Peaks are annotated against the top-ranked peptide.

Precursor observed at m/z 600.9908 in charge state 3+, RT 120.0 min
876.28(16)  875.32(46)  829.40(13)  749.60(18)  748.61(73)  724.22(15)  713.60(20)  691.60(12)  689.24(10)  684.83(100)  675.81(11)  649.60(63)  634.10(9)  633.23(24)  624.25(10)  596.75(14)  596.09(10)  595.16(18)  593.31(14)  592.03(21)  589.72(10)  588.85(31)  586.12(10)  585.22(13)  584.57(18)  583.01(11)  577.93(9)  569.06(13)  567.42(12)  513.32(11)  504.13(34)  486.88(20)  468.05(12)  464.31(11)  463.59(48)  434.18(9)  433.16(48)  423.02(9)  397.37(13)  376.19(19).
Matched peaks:
mz,ion
376.19,y1 +K(+229.16)
433.16,y2 +G
504.13,y3 +A
633.23,y4 +E
829.40,y6 +PV
463.59,y7²⁺ +P
875.32,b5
486.88,b6²⁺ +P
649.60,b9²⁺ +PVE
684.83,b10²⁺ +A
585.22,a3 or b8²⁺
434.18,y2+i
634.10,y4+i
876.28,b5+i
Peptide matches:
- (+229.16)-GYYDFPPVEAGK(+229.16) (99%)
Mods: a TMT 6/10/11-plex tag on the N-terminus and a TMT 6/10/11-plex tag on K12; Precursor mass error: +0.3 ppm; Share of listed intensity explained: 52%; Bonds covered: 6 of 11

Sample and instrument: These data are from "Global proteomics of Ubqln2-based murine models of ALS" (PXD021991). The study's record names Homo sapiens and Mus musculus. Conditions of this sample: material: hippocampus; tmt channels: Ubqln2 knockout and wild type littermates mixed; method: TMT10-plex SPS-MS3, Orbitrap Fusion; fraction: 6. For digestion, trypsin was used. Fragmentation was carried out by CID. Fragment masses are of low resolution, good to about 0.5 m/z.